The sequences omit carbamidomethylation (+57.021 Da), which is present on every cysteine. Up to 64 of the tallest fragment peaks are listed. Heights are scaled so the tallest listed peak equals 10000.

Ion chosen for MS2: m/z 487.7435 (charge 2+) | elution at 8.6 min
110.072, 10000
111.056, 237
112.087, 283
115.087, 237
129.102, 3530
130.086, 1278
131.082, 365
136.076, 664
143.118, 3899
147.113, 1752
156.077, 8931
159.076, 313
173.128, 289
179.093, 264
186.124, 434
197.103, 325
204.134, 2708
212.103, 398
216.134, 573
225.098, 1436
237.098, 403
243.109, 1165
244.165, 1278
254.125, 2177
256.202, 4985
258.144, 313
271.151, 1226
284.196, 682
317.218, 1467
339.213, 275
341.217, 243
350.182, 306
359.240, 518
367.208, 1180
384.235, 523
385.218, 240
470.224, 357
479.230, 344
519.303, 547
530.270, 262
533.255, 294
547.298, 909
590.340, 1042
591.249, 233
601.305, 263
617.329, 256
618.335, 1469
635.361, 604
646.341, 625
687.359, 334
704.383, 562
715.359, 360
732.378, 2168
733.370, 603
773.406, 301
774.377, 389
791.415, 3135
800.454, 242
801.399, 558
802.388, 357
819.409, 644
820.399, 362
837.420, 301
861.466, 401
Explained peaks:
110.07,H immonium
112.09,R-NH3 immonium
136.08,Y immonium
156.08,y_1
225.10,y_2-H2O
243.11,y_2
254.13,b_2-NH3
271.15,b_2
367.21,b_3-NH3
384.24,b_3
479.23,prec-NH3^2
519.30,a_4
530.27,b_4-NH3
547.30,b_4
590.34,a_5
591.25,y_5
601.31,b_5-NH3
618.34,b_5
704.38,a_6
715.36,b_6-NH3
732.38,b_6
791.42,a_7
801.40,b_7-H2O
802.39,b_7-NH3
819.41,b_7
Possible sequences:
#1 NRLYANSH (99%)
PTMs: none | Calculated mass: 973.4730 Da | Share of listed intensity explained: 56% | Protein match: Eukaryotic translation elongation factor 1 epsilon-1 (Eef1e1, Q9D1M4) | Location: 167-174 | Observed mass: 973.472 Da | Residues whose order the peaks leave open: N1-R2

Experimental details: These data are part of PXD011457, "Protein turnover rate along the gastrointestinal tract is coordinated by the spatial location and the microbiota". Sample from Mus musculus. The sample: fraction: SAX fraction pH 11. The digesting enzyme was trypsin. Fragmentation was done with HCD.